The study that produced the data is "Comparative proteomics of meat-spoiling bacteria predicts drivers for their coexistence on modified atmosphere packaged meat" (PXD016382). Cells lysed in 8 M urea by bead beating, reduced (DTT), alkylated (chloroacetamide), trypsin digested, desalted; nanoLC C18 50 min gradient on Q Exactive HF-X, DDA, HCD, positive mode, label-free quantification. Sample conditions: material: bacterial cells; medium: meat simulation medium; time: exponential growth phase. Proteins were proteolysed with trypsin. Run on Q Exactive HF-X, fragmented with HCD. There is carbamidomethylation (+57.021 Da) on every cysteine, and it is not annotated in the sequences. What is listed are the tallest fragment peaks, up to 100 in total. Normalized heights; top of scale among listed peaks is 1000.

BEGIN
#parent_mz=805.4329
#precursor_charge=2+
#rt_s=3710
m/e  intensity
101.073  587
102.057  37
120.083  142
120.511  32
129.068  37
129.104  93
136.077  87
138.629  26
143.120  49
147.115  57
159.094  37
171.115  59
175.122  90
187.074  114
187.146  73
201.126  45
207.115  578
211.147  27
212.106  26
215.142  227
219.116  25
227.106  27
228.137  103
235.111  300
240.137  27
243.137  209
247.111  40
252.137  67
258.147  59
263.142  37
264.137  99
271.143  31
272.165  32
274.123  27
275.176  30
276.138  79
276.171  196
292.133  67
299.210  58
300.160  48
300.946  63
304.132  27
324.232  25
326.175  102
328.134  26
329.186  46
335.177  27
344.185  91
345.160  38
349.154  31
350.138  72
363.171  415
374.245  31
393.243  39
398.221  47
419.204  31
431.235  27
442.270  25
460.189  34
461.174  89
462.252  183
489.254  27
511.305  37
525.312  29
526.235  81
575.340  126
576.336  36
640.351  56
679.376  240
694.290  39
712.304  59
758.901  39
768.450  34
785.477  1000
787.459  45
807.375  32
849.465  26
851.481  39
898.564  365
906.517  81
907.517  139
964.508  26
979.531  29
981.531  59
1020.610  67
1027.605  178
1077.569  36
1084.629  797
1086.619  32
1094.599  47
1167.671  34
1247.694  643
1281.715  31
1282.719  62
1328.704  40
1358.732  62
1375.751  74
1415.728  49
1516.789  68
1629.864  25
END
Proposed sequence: SFQYGELPILWTR (0.99)
Modified residues: none | Formula: C77H112N18O20 | Calculated mass: 1608.8300 Da | Mass error: +13.2 ppm | Observed mass: 1608.851 Da | Residues whose order the peaks leave open: S1-F2, P8-I9
What each peak is:
mz,ion
101.073,immonium Q
102.057,immonium E
120.083,immonium F
136.077,immonium Y
159.094,immonium W
175.122,y1
187.074,internal-GE
207.115,a2
211.147,internal-LP
235.111,b2
264.137,internal-QY-CO
276.138,internal-FQ
276.171,y2
292.133,internal-QY
300.160,internal-GEL
324.232,internal-LPI
335.177,a3
345.160,b3-H2O
349.154,internal-QYG
350.138,internal-YGE
363.171,b3
393.243,y6²⁺
462.252,y3
526.235,b4
575.340,y4
679.376,y11-H2O²⁺
694.290,b6-H2O
712.304,b6
768.450,y6-NH3
785.477,y6
807.375,b7-H2O
898.564,y7
1027.605,y8
1084.629,y9
1247.694,y10
1358.732,y11-NH3
1375.751,y11
Probably mixed in: LETLGSLAITSSFINNIEINHK, 3+, precursor 805.45. Ions: y1 147.115, b2 243.137, b3 344.185, y3 398.221, y4 511.305, y5 640.351, b11 1086.619, y11 1328.704, y13 1516.789